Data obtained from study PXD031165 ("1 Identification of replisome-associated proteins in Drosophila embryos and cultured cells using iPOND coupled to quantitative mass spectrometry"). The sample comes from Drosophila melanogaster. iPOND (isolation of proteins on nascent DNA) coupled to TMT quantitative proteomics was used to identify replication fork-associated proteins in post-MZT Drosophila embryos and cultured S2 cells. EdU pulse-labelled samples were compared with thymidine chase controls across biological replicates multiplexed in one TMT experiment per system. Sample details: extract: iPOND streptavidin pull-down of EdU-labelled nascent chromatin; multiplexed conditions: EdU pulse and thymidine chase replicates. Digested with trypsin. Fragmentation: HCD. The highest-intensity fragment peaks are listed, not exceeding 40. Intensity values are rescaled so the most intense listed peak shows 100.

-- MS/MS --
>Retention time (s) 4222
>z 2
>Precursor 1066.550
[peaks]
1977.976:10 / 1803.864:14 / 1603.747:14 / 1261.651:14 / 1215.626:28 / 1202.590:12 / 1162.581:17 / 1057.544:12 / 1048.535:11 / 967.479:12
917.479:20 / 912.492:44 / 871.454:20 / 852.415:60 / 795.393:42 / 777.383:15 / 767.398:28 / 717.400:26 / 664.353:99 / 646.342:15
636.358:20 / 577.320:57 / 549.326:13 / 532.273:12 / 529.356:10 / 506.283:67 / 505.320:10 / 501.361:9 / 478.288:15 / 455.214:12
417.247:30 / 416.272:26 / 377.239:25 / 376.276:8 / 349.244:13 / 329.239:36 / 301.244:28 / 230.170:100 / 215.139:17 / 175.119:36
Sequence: [+229.1629]-VSISGEDTSGVPLEDLER [99%]
Modified residues: a TMT 6/10/11-plex tag on the N-terminus | Molecular formula: C87[13C]4H151N22[15N]O35 | Intensity explained: 41% | Cleavages seen: 9 of 17 | Neutral mass: 2131.085 Da | Order not fixed by the main ion series: S4-D7, T8-G10, P12-E14, L16-E17
Fragment annotation: y1 (175.119); whole tag (230.170); a1 (301.244); b1 (329.239); b2 (416.272); y3 (417.247); internal PLED (455.214); a3 (501.361); b3 (529.356); y4 (532.273); y7 (871.454); b7 (917.479); precursor-H2O²⁺ (1057.544); b10 (1162.581); y11 (1215.626); b11 (1261.651); y15 (1603.747); y17 (1803.864)